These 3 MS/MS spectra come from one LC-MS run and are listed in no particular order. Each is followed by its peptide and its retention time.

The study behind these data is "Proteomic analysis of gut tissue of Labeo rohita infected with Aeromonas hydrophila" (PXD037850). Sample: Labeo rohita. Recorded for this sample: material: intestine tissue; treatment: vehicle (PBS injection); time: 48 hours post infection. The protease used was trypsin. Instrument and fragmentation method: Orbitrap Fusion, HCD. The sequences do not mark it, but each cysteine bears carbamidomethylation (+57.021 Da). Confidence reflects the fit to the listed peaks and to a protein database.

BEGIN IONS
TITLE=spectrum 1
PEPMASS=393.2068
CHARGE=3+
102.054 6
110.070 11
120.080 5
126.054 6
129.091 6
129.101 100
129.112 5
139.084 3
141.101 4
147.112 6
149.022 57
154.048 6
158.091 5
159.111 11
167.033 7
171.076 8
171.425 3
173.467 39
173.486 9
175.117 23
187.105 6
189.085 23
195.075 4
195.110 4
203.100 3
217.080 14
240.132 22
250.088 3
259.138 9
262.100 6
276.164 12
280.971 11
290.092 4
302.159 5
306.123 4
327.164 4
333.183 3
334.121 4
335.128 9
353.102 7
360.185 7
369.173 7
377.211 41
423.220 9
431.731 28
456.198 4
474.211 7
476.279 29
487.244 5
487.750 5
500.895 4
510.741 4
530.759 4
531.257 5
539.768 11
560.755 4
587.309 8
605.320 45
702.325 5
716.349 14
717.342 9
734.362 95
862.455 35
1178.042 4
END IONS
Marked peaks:
y1 +R	175.117
y2 +T	276.164
y3 +T	377.211
y4 +V	476.279
y5 +E	605.320
y6 +E	734.362
y7 +K	862.455
y7++	431.731
y9++ +SE	539.768
b2 +VS	187.105
b6	702.325
y1-NH3	158.091
y2-NH3	259.138
y3-NH3	360.185
y5-H2O	587.309
y6-H2O	716.349
y6-NH3	717.342
y7-NH3++	423.220
y8-H2O++	487.244
y9-H2O++	530.759
y9-NH3++	531.257
a2	159.111
internal SE-CO	189.085
internal TT	203.100
internal SE	217.080
imm(E)	102.054
imm(R)	129.112
y8-H2O++ M+1	487.750
Peptide: VSEKEEVTTR - secure, 99%
RT (min): 16.4

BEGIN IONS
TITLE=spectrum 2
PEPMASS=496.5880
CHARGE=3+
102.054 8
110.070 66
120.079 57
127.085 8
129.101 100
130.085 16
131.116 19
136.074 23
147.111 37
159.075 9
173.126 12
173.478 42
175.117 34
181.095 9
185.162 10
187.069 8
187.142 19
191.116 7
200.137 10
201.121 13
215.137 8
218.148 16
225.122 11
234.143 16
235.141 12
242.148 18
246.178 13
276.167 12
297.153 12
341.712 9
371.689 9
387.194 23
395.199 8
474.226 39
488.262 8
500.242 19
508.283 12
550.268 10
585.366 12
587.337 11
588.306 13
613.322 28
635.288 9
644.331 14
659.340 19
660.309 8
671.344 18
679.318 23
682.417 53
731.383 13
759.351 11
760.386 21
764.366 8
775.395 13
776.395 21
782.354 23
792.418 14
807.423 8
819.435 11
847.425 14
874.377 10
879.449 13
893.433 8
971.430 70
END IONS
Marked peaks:
y1 +R	175.117
y3 +PD	387.194
y4 +S	474.226
y6 +GI	644.331
y7 +D	759.351
y8 +D	874.377
y9 +P	971.430
y10++ +K	550.268
b2 +IQ	242.148
y12-NH3++	679.318
b2-NH3	225.122
imm(F)	120.079
Peptide: IQFKPDDGISPDR - secure, 99%
RT (min): 47.9

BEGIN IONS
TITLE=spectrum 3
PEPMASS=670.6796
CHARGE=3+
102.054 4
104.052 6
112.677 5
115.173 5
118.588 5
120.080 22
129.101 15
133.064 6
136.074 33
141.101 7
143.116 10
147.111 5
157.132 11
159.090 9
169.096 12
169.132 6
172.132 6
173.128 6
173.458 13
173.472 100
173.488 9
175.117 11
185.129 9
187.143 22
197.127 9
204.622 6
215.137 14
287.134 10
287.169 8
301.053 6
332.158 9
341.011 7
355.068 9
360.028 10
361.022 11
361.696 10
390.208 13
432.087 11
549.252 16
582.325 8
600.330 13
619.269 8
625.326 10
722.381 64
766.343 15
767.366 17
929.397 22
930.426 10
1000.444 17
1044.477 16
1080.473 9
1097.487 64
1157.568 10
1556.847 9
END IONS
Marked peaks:
y1 +R	175.117
y3 +SQ	390.208
y5 +ND	619.269
y6 +F	766.343
y7 +Y	929.397
y8 +A	1000.444
y9 +P	1097.487
y9++	549.252
b2 +TI	215.137
b6	600.330
y9-NH3	1080.473
b2-H2O	197.127
b6-H2O	582.325
a2	187.143
internal TNA	287.134
internal PAY	332.158
imm(F)	120.080
imm(Y)	136.074
Peptide: TITNAVITVPAYFNDSQR - secure, 99%
RT (min): 80.3